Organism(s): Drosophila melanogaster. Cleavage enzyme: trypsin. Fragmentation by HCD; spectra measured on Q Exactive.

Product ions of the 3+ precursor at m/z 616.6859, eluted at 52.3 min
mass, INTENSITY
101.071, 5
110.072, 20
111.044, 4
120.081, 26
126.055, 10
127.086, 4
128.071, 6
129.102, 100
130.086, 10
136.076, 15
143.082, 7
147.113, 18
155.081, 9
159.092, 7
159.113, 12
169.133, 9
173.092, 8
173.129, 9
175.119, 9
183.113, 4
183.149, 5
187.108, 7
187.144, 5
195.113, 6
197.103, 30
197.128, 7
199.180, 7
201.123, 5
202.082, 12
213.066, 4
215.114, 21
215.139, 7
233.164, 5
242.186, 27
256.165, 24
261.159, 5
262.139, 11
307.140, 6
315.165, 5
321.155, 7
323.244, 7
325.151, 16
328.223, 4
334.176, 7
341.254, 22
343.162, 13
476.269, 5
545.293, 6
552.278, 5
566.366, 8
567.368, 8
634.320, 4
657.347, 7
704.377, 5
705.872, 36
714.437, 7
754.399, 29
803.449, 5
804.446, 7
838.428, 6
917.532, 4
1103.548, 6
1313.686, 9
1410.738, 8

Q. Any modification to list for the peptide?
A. No modifications to list.

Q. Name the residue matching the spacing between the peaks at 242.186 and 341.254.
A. The residue matching the gap of 99.068 is valine (V), residue mass 99.068.

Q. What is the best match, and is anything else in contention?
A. LKVPPPIHQFSQTLDK
Assignment confidence: secure

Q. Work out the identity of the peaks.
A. 129.102: y1-H2O; 705.872: y12++; 754.399: y13++; 242.186: b2; 120.081: imm(F); 341.254: b3; 110.072: imm(H); 147.113: y1; 262.139: y2; 130.086: y1-NH3; 1313.686: y11; 1410.738: y12; 657.347: y11++; 323.244: b3-H2O; 838.428: y7; 1103.548: y9; 101.071: imm(Q); 476.269: y4; 552.278: y9++

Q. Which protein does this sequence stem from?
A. Large ribosomal subunit protein eL8 (RpL7A, P46223), residues 79 to 94.

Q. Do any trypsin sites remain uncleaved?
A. 1 missed, following K2.